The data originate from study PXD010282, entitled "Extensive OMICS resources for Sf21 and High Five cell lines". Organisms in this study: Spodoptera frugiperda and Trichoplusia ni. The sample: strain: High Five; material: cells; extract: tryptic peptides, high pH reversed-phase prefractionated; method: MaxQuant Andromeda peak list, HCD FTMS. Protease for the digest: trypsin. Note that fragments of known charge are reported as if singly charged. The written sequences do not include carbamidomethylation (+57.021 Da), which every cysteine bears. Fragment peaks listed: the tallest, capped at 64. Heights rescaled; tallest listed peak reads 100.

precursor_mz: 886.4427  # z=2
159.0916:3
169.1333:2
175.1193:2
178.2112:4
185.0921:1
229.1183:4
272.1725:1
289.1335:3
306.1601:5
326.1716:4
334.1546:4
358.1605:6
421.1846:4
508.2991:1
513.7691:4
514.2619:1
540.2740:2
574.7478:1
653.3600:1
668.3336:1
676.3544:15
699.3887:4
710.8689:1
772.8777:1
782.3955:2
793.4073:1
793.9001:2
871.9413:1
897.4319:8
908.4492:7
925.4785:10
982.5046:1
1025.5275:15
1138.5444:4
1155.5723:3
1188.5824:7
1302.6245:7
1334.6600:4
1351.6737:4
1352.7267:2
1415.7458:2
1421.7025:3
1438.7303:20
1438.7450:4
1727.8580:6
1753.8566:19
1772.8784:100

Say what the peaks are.
imm W 159.0916
y1 175.1193
y2 272.1725
a2 306.1601
int(PVE) 326.1716
b2 334.1546
b3 421.1846
y4-NH3 508.2991
y9++ 513.7691
y12++ 676.3544
y6 699.3887
y13-H2O++ 710.8689
y14++ 793.4073
y8-NH3 908.4492
y8 925.4785
y10-NH3 1138.5444
y10 1155.5723
y12-NH3 1334.6600
y12 1351.6737
y13-NH3 1421.7025
y13 1438.7303

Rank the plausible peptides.
WFSPVETPESSPRPR
Estimated probability: 0.99
Alternative assignments: none found

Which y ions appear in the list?
y1, y2, y6, y8, y9, y10, y12, y13 and y14.

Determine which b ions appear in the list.
b2 and b3.

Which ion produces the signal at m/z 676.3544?
The ion y12++ gives the peak at m/z 676.3544; it corresponds to the last 12 residues (PVETPESSPRPR), charge 2+.

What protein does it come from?
Steroidogenic acute regulatory protein-like isoform X1 (LOC118279646, A0A9R0E3J6, Spodoptera frugiperda), residues 226 to 240; it is shared, with other genes numbering 3.